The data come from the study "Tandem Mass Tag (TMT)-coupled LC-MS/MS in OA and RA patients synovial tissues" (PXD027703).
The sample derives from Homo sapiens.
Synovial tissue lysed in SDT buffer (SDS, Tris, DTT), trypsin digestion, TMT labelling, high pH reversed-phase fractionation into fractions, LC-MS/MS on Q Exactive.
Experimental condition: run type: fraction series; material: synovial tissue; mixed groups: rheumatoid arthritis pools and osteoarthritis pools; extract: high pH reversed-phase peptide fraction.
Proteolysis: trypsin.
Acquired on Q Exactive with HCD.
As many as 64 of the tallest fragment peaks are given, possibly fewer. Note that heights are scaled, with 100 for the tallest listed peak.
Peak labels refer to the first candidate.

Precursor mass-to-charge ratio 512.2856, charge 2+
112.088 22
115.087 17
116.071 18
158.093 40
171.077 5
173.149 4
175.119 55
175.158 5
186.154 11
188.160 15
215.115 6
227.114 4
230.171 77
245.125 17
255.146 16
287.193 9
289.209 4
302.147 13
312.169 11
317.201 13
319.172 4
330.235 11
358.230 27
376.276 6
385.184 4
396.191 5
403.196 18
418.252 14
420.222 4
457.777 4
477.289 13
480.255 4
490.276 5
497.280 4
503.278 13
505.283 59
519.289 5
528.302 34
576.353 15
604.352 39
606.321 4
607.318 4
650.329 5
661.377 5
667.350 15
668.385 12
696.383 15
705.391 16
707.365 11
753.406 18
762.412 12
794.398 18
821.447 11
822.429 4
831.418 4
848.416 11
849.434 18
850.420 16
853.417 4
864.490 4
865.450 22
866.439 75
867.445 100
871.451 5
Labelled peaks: 175.119 = y1 +R | 319.172 = y3 +GS | 420.222 = y4 +T | 519.289 = y5 +V | 606.321 = y6 +S | 707.365 = y7 +T | 317.201 = b1 +(+229.16)-S | 418.252 = b2 +T | 505.283 = b3 +S | 604.352 = b4 +V | 705.391 = b5 +T | 762.412 = b6 +G | 158.093 = y1-NH3 | 245.125 = y2-NH3 | 302.147 = y3-NH3 | 403.196 = y4-NH3 | 289.209 = a1 | 477.289 = a3 | 576.353 = a4 | 503.278 = precursor-H2O^2 | 112.088 = Imm-R-NH3 | 230.171 = tag ion
Assignment: (+229.16)-STSVTGSR (confident)
Molecular formula: C38[13C]4H75N12[15N]O16; Calculated mass: 1022.5559 Da; Explained intensity: 44%; Bond coverage: 7 of 7; Species: Homo sapiens; Neutral mass: 1022.557 Da